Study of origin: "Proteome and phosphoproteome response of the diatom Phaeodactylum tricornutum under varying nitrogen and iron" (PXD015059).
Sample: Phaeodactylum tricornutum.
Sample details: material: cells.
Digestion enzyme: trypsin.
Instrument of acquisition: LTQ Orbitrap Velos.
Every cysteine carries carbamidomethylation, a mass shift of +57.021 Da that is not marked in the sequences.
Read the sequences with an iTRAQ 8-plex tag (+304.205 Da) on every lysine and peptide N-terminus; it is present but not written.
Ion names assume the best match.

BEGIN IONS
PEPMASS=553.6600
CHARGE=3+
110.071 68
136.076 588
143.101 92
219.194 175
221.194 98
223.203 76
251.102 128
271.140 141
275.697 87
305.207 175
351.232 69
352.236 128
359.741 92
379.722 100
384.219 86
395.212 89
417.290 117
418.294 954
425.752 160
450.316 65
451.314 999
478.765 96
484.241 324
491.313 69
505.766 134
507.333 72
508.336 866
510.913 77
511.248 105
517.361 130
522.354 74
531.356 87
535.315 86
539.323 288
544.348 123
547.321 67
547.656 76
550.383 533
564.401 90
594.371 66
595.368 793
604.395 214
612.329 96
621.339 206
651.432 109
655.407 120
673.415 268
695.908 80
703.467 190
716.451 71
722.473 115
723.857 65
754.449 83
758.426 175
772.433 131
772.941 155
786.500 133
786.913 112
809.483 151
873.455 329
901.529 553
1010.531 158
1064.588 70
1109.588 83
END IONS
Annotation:
| m/z | ion |
|---|---|
| 451.314 | y1+ |
| 508.336 | y2+ |
| 595.368 | y3+ |
| 758.426 | y4+ |
| 379.722 | y4++ |
| 873.455 | y5+ |
| 621.339 | y9++ |
| 418.294 | b1+ |
| 673.415 | b4+ |
| 786.500 | b5+ |
| 901.529 | b6+ |
| 1064.588 | b7+ |
| 491.313 | y2-NH3+ |
| 612.329 | y9-H2O++ |
| 655.407 | b4-H2O+ |
| 547.656 | p-H2O+++ |
| 251.102 | YS internal |
| 484.241 | PGTID internal |
| 136.076 | Y immonium |
Peptide call: LPGTIDYSGK - 99%
Modified residues: only the fixed ones
Chemical formula: C61[13C]14H123N17[15N]2O22
Calculated mass: 1657.9500 Da
Precursor mass error: +4.9 ppm
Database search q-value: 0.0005
Residues the ladder does not order: P2-T4